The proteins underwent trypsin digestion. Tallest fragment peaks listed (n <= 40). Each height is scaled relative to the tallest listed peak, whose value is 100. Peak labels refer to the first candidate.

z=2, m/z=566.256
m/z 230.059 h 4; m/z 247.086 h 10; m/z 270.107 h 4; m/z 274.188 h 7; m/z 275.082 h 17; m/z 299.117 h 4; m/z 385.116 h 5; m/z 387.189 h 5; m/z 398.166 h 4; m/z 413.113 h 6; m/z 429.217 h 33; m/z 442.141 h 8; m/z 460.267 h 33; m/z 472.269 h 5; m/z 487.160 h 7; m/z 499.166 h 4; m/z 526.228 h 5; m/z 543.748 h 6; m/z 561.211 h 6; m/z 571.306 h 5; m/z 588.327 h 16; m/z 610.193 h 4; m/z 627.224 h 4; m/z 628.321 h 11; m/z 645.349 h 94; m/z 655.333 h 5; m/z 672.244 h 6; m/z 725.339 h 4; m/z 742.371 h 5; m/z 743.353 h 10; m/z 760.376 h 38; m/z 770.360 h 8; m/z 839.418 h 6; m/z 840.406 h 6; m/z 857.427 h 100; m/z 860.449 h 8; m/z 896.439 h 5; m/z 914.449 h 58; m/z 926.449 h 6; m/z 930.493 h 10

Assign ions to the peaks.
274.188 y2 +VR, 460.267 y3 +W, 588.327 y4 +Q, 645.349 y5 +G, 760.376 y6 +D, 857.427 y7 +P, 429.217 y7^2, 914.449 y8 +G, 275.082 b2 +(+57.02)-C(+57.02)G, 487.160 b4 +PD, 672.244 b6 +GQ, 571.306 y4-NH3, 628.321 y5-NH3, 742.371 y6-H2O, 743.353 y6-NH3, 839.418 y7-H2O, 840.406 y7-NH3, 896.439 y8-H2O, 247.086 a2, 270.107 internal GPD, 398.166 internal PDGQ

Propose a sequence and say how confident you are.
(+57.02)-C(+57.02)GPDGQWVR
Confidence: 90%

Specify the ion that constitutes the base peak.
The peak at m/z 857.427 is y7: the last 7 residues (PDGQWVR), charge 1+.

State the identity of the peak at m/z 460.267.
It is y3 at m/z 460.267: the last 3 residues (WVR), charge 1+.

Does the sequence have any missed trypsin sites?
No, none.

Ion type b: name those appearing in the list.
b2, b4 and b6.